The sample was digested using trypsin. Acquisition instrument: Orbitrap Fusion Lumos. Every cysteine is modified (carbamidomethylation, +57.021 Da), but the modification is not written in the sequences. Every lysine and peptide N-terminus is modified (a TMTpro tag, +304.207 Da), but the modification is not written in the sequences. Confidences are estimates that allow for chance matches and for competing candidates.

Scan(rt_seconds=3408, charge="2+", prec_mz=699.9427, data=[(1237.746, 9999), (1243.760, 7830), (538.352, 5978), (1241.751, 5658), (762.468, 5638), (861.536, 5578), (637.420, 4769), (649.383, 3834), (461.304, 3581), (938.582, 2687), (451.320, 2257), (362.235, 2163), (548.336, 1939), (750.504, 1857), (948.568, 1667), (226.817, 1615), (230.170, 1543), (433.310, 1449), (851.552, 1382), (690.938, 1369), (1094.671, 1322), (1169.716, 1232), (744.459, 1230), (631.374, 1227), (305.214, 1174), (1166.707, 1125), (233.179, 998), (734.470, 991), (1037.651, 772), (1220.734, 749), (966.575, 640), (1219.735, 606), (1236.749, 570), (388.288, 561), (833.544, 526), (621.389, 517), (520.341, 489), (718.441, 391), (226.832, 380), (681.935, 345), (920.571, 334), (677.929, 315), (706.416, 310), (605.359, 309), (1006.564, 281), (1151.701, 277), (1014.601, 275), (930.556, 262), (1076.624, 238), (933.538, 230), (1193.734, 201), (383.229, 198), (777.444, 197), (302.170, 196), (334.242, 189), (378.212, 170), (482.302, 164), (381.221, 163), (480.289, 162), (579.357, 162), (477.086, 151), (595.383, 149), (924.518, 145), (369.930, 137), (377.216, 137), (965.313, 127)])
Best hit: GVSTIVSK
Estimated confidence: very strong
Modified residues: only the fixed ones; Formula: C50[13C]14H113N11[15N]4O18; Calculated monoisotopic mass: 1397.8739 Da; Explained intensity: 57%; Cleavages seen: 7 of 7; Precursor neutral mass: 1397.871 Da
Assignments:
451.320,y1
538.352,y2
637.420,y3
750.504,y4
851.552,y5
938.582,y6
1037.651,y7
362.235,b1
461.304,b2
548.336,b3
649.383,b4
762.468,b5
861.536,b6
948.568,b7
833.544,y5-18
920.571,y6-18
631.374,b4-18
744.459,b5-18
930.556,b7-18
334.242,a1
433.310,a2
520.341,a3
621.389,a4
734.470,a5
690.938,precursor-18(2+)
302.170,STI internal
305.214,intact tag